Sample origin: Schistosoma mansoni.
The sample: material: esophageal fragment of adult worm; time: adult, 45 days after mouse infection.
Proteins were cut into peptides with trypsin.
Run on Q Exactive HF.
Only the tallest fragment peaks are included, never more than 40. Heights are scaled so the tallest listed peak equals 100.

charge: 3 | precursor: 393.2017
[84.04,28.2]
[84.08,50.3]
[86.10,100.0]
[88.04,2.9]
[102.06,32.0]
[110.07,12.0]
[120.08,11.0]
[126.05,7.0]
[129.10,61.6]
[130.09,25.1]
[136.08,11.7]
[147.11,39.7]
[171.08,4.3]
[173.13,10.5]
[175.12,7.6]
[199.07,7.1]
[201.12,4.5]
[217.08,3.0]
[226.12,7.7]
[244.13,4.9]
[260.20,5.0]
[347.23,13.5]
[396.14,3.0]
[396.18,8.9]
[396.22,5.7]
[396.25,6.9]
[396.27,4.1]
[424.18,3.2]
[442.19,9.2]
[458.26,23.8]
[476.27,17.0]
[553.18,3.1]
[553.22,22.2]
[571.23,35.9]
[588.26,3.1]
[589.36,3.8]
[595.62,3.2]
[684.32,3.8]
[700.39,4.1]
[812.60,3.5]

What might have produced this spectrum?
{"ESDKEIESLK": "99%"}

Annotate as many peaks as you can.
[(84.04, "E-H2O immonium"), (84.08, "K-NH3 immonium"), (86.10, "L/I immonium"), (88.04, "D immonium"), (102.06, "a1"), (129.10, "y1-H2O"), (130.09, "y1-NH3"), (147.11, "y1"), (173.13, "SL-CO internal"), (199.07, "b2-H2O"), (201.12, "SL internal"), (217.08, "b2"), (244.13, "DK internal"), (260.20, "y2"), (347.23, "y3"), (442.19, "b4-H2O"), (458.26, "y4-H2O"), (476.27, "y4"), (571.23, "b5-H2O"), (589.36, "y5"), (684.32, "b6-H2O"), (700.39, "y6-H2O")]

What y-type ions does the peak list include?
y1, y2, y3, y4 and y5.

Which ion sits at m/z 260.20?
Ion y2 is the peak at m/z 260.20: the last 2 residues (LK), charge 1+.

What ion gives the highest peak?
m/z 86.10 is L/I immonium: the immonium ion of leucine or isoleucine.